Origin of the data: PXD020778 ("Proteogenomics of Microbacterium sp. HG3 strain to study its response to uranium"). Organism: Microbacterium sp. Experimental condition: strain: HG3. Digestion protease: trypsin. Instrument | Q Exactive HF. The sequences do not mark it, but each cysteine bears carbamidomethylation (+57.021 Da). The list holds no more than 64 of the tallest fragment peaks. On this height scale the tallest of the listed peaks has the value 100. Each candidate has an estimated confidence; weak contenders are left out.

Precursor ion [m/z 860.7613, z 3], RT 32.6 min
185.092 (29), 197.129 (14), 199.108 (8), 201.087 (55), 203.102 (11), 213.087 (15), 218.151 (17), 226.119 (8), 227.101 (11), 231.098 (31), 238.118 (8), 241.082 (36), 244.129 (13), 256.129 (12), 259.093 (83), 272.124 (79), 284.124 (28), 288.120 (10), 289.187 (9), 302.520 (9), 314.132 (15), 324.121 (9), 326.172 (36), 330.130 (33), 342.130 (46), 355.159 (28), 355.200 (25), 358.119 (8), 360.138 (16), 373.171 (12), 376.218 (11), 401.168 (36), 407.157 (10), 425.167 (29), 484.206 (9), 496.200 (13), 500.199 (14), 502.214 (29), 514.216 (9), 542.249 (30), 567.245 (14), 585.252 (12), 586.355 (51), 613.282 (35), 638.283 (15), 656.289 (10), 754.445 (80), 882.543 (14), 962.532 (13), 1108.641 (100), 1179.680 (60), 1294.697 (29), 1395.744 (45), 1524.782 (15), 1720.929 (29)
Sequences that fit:
1. AAEETTADAPVETDAPEKPAPLSAAK: firm, 98%
Calculated mass: 2579.2603 Da
Precursor error: +0.7 ppm
Share of listed intensity explained: 87%
What each peak is: internal-TT-H2O 185.092; internal-PV 197.129; internal-PE-CO 199.108; internal-AE 201.087; internal-TT 203.102; internal-ET-H2O 213.087; y2 218.151; internal-PE 227.101; internal-ET 231.098; internal-EE-H2O 241.082; a3 244.129; internal-EE 259.093; b3 272.124; internal-DAP 284.124; internal-TAD 288.120; y3 289.187; internal-PVE 326.172; internal-AEE 330.130; internal-EET-H2O 342.130; internal-ADAP 355.159; internal-PEK 355.200; internal-EET 360.138; a4 373.171; y4 376.218; b4 401.168; b5-H2O 484.206; b5 502.214; internal-PVETD 542.249; b6-H2O 585.252; y6 586.355; internal-PVETDA 613.282; b7-H2O 656.289; y8 754.445; y9 882.543; y11 1108.641; y12 1179.680; y13 1294.697; y14 1395.744; y15 1524.782; y17 1720.929